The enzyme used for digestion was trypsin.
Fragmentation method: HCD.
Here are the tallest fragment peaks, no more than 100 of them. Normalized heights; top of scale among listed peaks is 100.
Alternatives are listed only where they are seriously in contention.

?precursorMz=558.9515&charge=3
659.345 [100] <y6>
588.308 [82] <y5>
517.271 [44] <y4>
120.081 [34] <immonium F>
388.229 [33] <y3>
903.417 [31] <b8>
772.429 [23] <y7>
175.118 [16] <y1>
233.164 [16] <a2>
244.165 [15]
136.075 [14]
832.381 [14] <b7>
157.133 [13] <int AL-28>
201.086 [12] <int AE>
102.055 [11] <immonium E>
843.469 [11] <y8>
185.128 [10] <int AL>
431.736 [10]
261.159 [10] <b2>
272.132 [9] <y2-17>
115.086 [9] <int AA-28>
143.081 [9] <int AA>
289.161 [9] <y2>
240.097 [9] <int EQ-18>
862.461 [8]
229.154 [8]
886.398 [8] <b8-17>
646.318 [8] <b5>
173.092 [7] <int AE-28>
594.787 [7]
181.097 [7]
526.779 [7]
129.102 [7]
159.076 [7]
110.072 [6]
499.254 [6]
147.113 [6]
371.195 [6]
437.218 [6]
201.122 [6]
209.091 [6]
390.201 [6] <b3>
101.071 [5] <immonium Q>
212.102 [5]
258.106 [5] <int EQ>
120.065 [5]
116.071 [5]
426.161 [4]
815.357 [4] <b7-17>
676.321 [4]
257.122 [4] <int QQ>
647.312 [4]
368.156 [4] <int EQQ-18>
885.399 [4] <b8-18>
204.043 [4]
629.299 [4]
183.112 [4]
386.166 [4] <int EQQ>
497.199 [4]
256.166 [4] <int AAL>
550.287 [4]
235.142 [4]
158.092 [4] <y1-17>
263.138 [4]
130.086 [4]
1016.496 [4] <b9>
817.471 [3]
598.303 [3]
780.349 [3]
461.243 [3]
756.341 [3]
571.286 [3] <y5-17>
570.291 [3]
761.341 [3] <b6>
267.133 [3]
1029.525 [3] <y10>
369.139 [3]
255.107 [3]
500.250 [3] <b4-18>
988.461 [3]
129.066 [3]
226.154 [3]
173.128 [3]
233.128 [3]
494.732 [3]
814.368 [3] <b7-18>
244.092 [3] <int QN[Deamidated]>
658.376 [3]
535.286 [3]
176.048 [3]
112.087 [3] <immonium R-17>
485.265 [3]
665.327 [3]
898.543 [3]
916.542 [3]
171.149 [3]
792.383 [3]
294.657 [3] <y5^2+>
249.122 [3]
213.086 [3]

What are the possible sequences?
FLEQQN[Deamidated]AALAAEVNR, 95%

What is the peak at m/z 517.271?
The ion observed at m/z 517.271 is y4. It represents the last 4 residues (EVNR), charge 1+.